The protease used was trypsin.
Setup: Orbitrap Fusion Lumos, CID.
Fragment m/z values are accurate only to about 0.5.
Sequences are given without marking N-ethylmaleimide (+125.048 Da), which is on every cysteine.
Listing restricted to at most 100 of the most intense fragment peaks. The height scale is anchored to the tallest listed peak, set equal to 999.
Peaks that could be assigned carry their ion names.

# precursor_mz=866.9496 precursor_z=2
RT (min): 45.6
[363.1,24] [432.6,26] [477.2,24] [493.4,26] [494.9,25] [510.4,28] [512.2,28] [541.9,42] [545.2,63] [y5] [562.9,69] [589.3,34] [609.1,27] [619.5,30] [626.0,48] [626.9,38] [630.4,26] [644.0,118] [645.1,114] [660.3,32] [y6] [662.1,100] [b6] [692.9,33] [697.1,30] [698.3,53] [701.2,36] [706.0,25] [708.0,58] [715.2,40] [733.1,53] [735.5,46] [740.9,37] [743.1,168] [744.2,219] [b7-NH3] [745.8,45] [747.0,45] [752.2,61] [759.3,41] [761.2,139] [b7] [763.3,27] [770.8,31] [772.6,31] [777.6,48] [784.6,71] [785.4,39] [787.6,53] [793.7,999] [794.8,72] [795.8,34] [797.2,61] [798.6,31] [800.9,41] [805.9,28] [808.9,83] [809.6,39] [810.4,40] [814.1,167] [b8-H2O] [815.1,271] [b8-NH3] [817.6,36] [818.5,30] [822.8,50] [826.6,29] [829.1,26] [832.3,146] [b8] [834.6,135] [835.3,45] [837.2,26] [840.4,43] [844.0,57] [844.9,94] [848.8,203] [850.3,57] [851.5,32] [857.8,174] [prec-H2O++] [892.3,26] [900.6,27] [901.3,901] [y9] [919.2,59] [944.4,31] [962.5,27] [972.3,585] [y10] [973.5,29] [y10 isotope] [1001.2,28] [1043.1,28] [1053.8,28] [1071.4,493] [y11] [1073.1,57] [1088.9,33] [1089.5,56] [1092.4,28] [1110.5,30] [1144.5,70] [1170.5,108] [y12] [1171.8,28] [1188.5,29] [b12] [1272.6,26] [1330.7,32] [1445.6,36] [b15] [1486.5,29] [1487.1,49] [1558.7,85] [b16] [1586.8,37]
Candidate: VM[Oxidation]TNTVVAPGSDSAVLR
Match confidence: very strong, 99%
Other candidates: none
Mods: oxidation on M2; Theoretical neutral mass: 1731.8825 Da; Precursor neutral mass: 1731.885 Da; Order taken from the database: V1-T5, P9-S11, S13-V15